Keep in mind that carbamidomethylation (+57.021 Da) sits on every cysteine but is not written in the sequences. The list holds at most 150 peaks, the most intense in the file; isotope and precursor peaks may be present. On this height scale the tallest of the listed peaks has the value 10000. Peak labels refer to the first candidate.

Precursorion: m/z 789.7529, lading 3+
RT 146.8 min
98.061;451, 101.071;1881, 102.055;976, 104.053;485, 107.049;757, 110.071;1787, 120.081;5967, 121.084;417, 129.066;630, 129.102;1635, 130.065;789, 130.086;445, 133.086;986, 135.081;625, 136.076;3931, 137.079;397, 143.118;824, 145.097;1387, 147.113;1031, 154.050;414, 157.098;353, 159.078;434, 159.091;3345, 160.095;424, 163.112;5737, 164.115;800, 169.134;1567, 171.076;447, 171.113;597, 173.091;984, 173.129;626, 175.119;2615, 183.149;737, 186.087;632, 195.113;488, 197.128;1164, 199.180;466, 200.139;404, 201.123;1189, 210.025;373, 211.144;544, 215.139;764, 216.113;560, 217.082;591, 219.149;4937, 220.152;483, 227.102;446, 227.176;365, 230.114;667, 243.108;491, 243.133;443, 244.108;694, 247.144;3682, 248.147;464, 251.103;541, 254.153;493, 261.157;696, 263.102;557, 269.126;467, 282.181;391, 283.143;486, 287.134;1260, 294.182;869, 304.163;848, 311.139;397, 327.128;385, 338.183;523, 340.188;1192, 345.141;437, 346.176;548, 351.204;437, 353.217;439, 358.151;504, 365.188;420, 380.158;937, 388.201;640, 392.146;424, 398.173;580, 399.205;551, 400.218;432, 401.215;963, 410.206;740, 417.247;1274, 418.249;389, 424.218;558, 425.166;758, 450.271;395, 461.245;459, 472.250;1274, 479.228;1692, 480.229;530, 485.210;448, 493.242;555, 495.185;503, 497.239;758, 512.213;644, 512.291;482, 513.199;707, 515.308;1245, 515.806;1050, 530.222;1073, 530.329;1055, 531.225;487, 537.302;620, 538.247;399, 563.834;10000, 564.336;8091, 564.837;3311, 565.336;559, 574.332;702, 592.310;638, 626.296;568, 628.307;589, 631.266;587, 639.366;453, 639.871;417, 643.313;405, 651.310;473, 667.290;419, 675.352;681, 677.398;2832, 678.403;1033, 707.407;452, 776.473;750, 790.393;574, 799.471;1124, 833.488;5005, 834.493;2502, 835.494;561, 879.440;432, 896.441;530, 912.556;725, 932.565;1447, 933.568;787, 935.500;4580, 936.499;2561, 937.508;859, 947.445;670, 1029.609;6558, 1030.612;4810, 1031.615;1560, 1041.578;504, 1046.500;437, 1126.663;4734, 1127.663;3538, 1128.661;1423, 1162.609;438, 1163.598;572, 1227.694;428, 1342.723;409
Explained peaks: y1 +R (175.12) | y2 +E (304.16) | y3 +I (417.25) | y4 +I (530.33) | y5 +F (677.40) | y6 +V (776.47) | y7 +G (833.49) | y8 +V (932.57) | y9 +P (1029.61) | y9²⁺ (515.31) | y10 +P (1126.66) | y10²⁺ (563.83) | y12 +DT (1342.72) | y18²⁺ (935.50) | b2 +VF (247.14) | b3 +Y (410.21) | b4 +S (497.24) | b8 (896.44) | y2-NH3 (287.13) | y3-NH3 (400.22) | b4-H2O (479.23) | b5-H2O (592.31) | a2 (219.15) | internal-GA (129.07) | internal-VG-CO (129.10) | internal-VG (157.10) | internal-TG (159.08) | internal-PV-CO (169.13) | internal-SI-CO (173.13) | internal-GQ (186.09) | internal-PP (195.11) | internal-PV (197.13) | internal-II-CO (199.18) | internal-SI (201.12) | internal-IT (215.14) | internal-DT (217.08) | internal-II (227.18) | internal-GQG (243.11) | internal-IE (243.13) | internal-YS (251.10) | internal-FY-CO (283.14) | internal-PPV (294.18) | internal-FY (311.14) | internal-GADT (345.14) | internal-PPVG (351.20) | internal-PVGV (353.22) | internal-FYS-H2O (380.16) | internal-FYS (398.17) | internal-PPVGV (450.27) | imm. Q (101.07) | imm. E (102.06) | imm. F (120.08) | imm. Y (136.08) | imm. F iso1 (121.08) | imm. Y iso1 (137.08) | a2 iso1 (220.15) | b2 iso1 (248.15) | y3 iso1 (418.25) | b4-H2O iso1 (480.23) | y9²⁺ iso1 (515.81) | y10²⁺ iso1 (564.34) | y10²⁺ iso2 (564.84) | y10²⁺ iso3 (565.34) | y5 iso1 (678.40) | y7 iso1 (834.49) | y7 iso2 (835.49) | y8 iso1 (933.57) | y9 iso1 (1030.61) | y9 iso2 (1031.62) | y10 iso1 (1127.66) | y10 iso2 (1128.66)
Peptide matches:
1. VFYSITGQGADTPPVGVFIIER selected as M+1, probable, 90%
Formula: C110H168N26O32
Bonds covered: 15 of 21
Taxon: Homo sapiens

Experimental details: The sample is from Homo sapiens. The digesting enzyme was trypsin. How were the ions fragmented? By HCD.